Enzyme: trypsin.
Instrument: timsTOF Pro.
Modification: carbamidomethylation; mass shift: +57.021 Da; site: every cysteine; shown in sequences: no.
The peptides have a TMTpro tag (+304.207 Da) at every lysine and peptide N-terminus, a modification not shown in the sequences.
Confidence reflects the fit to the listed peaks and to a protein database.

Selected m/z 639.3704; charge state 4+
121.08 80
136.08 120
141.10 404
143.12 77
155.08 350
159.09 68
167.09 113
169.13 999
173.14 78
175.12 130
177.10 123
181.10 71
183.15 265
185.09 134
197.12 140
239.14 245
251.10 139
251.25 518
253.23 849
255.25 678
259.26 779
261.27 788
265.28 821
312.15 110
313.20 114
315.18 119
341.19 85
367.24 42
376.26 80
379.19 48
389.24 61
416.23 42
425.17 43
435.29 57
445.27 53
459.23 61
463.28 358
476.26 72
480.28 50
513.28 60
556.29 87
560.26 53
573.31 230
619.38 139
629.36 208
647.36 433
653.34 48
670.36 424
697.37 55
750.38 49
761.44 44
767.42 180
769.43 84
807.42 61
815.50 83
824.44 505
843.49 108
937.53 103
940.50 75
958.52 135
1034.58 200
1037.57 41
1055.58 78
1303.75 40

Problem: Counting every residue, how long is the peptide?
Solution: Residues: 23.

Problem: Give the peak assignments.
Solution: y1 175.12, y4 476.26, y5 573.31, y6 670.36, y7 767.42, y8 824.44, y9 937.53, y10 1034.58, b1 376.26, b2 463.28, b4 647.36, b6 843.49, b7 958.52, b8 1055.58, y4-NH3 459.23, y5-NH3 556.29, y6-NH3 653.34, y7-NH3 750.38, y8-NH3 807.42, b2-H2O 445.27, b4-H2O 629.36, b7-H2O 940.50, b8-H2O 1037.57, a2 435.29, a4 619.38, PVD internal 312.15

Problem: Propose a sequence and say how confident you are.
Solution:
1) ASPSPVDPVVPAVPIGPPPPGFR 0.90